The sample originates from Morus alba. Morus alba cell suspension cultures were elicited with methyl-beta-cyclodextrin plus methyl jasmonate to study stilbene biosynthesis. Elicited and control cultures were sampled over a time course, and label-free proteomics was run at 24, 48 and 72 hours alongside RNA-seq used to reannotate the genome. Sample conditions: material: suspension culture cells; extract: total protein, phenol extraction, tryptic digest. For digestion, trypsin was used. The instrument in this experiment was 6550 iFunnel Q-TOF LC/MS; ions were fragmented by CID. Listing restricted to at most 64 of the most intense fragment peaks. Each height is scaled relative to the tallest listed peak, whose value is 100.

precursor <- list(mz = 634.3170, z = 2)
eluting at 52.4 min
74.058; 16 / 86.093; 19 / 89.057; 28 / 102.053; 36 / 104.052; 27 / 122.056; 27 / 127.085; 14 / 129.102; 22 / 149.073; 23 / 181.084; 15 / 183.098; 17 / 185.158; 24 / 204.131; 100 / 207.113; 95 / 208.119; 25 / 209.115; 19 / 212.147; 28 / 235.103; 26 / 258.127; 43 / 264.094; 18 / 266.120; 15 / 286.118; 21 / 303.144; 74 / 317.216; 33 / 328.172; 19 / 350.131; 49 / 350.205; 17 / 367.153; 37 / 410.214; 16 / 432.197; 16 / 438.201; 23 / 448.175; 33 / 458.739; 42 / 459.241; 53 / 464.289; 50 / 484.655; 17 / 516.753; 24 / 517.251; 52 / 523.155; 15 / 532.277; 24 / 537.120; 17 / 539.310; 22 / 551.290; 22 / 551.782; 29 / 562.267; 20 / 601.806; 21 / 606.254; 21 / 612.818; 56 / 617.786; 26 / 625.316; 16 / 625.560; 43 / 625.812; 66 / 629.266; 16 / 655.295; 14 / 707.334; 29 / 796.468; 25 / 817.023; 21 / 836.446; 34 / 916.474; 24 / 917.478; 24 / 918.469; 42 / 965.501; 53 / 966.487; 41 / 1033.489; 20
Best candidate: MK(carb)ETAEAFLGK
Match confidence: strong, 90%
PTMs: carbamylation on K2
Precursor mass error: -6.6 ppm
Bonds covered: 5 of 10
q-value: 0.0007
Order not fixed by the main ion series: M1-K2, T4-A7, G10-K11
Ions assigned: 204.131 (y2+); 303.144 (b2+); 625.812 (parent-NH3++); 965.501 (y9+); 464.289 (y4+); 102.053 (immonium E); 836.446 (y8+); 317.216 (y3+); 104.052 (immonium M); 129.102 (y1-H2O+); 286.118 (b2-NH3+); 86.093 (immonium L/I); 432.197 (b3+); 410.214 (y8-NH3++); 625.316 (parent-H2O++)